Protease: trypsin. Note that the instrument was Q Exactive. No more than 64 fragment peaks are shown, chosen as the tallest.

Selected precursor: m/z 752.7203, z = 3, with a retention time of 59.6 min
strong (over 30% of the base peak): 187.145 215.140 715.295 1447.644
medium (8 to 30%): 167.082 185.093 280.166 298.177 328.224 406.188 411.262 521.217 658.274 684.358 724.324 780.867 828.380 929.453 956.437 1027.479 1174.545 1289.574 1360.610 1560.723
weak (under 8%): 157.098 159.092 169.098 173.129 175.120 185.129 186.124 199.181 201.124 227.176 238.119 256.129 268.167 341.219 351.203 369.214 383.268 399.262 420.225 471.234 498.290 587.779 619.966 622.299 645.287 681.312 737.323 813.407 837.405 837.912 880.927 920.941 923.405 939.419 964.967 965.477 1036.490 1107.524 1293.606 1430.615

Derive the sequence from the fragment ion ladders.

Precursor m/z 752.7203 at 3+ works out to 2255.139 Da neutral mass.

Reading from the C-terminal end, the y series starts at water plus a proton (19.018):
y1 175.120: +156.102 = R
y3 406.188: +231.068 = a gap (could be A + C(+57.02), in either order)
y4 521.217: +115.029 = D
y5 658.274: +137.057 = H
y6 715.295: +57.021 = G
y7 828.380: +113.085 = L/I
y8 956.437: +128.057 = Q
y9 1027.479: +71.042 = A
y10 1174.545: +147.066 = F
y11 1289.574: +115.029 = D
y12 1360.610: +71.036 = A
y13 1447.644: +87.034 = S
y14 1560.723: +113.079 = L/I
MH+ exceeds the last y ion by 695.42, corresponding to unidentified residues

b series from the N-terminal end, starting value H+ (1.007):
b2 215.140: +214.133 = a gap (could be L/I + T, in either order)
b3 328.224: +113.084 = L/I
b4 399.262: +71.038 = A

Between the cleavages of b 399.262 and y 1560.723, by the precursor mass: 297.17 = unidentified residues

Putting the steps together: <gap 214.133>LA<gap 297.17>LSADFAQLGHD<gap 231.068>R. This is not a full sequence. L stands for leucine or isoleucine, which have the same mass.

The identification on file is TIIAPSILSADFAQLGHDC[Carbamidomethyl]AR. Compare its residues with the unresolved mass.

TI weighs 214.132, for the gap of 214.133.
PSI weighs 297.169, for the gap of 297.17.
C[Carbamidomethyl]A weighs 231.068, for the gap of 231.068.
Whole peptide: calculated 2255.137 Da, measured 2255.139.

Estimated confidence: 0.99
Interpreted peaks: 157.098 int(PS-CO), 167.082 int(PS-H2O), 169.098 int(AP), 173.129 int(SI-CO), 175.120 y1, 185.093 int(PS), 185.129 int(IA), 187.145 a2, 199.181 int(II-CO), 201.124 int(SI), 215.140 b2, 227.176 int(II), 238.119 int(APS-H2O), 256.129 int(APS), 280.166 int(PSI-H2O), 298.177 int(PSI), 328.224 b3, 369.214 int(IAPS), 399.262 b4, 406.188 y3, 411.262 int(PSIL), 498.290 int(PSILS), 521.217 y4, 587.779 y10^2, 645.287 y11^2, 658.274 y5, 715.295 y6, 724.324 y13^2, 780.867 y14^2, 828.380 y7, 837.405 y15^2, 837.912 y15^2 iso1, 880.927 y16^2, 920.941 y17-NH3^2, 929.453 y17^2, 939.419 y8-NH3, 956.437 y8, 964.967 y18^2, 965.477 y18^2 iso1, 1027.479 y9, 1174.545 y10, 1289.574 y11, 1360.610 y12, 1430.615 y13-NH3, 1447.644 y13, 1560.723 y14